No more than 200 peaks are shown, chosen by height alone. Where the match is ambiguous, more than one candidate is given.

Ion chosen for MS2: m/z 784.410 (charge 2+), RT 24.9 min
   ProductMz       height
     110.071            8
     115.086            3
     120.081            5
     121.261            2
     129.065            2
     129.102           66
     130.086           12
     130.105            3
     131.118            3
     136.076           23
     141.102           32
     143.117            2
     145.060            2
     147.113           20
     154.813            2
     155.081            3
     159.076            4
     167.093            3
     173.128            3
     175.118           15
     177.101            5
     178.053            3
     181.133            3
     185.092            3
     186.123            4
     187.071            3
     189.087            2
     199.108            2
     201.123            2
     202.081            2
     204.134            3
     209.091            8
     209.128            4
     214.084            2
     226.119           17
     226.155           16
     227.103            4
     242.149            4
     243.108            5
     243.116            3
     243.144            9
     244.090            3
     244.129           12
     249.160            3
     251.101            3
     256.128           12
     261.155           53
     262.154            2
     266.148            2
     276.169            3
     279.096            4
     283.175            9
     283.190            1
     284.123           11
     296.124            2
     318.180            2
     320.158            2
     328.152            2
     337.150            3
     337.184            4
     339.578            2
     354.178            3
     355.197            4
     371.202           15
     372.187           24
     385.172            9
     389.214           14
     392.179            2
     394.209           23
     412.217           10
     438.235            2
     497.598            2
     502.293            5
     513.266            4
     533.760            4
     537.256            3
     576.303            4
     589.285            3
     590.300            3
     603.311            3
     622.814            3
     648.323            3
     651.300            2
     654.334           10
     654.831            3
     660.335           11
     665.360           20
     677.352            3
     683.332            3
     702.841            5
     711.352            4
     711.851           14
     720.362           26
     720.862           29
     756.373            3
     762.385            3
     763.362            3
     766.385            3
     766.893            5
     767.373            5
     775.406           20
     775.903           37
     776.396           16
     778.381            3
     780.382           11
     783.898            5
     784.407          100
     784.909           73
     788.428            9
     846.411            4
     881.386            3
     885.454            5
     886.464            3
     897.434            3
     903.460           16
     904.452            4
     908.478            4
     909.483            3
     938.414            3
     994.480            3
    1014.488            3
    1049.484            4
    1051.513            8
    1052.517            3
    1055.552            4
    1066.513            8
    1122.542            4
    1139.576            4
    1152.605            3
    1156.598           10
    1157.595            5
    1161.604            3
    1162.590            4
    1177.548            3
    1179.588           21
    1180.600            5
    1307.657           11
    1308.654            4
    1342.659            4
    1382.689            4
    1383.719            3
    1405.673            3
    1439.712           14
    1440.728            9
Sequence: KPE[+57.0215]TFKDYLQNK
Probability: 0.90
Alternatives: -
Calculated monoisotopic mass: 1566.8042 Da; Explained intensity: 70%; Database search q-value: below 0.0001; Residues the ladder does not order: none
Identified fragments:
147.11,y1 +K
261.16,y2 +N
389.21,y3 +Q
502.29,y4 +L
665.36,y5 +Y
780.38,y6 +D
908.48,y7 +K
1055.55,y8 +F
1156.60,y9 +T
1342.66,y10 +E[+57.0215]
1439.71,y11 +P
720.36,y11 2+
226.16,b2 +KP
412.22,b3 +E[+57.0215]
513.27,b4 +T
660.34,b5 +F
788.43,b6 +K
903.46,b7 +D
1066.51,b8 +Y
533.76,b8 2+
590.30,b9 2+ +L
1307.66,b10 +Q
654.33,b10 2+
711.35,b11 2+ +N
129.10,y1-H2O
130.09,y1-NH3
243.14,y2-H2O
244.13,y2-NH3
371.20,y3-H2O
372.19,y3-NH3
763.36,y6-NH3
1139.58,y9-NH3
711.85,y11-NH3 2+
209.13,b2-NH3
394.21,b3-H2O
1049.48,b8-NH3
702.84,b11-NH3 2+
775.41,precursor-H2O 2+
784.41,precursor 2+
242.15,int(LQ)
243.11,int(QN)
251.10,int(DY-CO)
256.13,int(PE[+57.0215]-CO)
276.17,int(FK)
279.10,int(DY)
284.12,int(PE[+57.0215])
385.17,int(PE[+57.0215]T)
392.18,int(DYL)
120.08,imm. F
136.08,imm. Y
130.11,y1-H2O iso1
654.83,b10 2+ iso1
720.86,y11 2+ iso1
775.90,precursor-H2O 2+ iso1
784.91,precursor 2+ iso1
909.48,y7 iso1
1157.60,y9 iso1
1308.65,b10 iso1
1440.73,y11 iso1

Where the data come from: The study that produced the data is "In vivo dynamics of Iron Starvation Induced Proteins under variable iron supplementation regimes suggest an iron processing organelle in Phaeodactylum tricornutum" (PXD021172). The origin of the sample is Phaeodactylum tricornutum. The sample: material: cells. The protease used was trypsin. Instrument = Q Exactive Plus.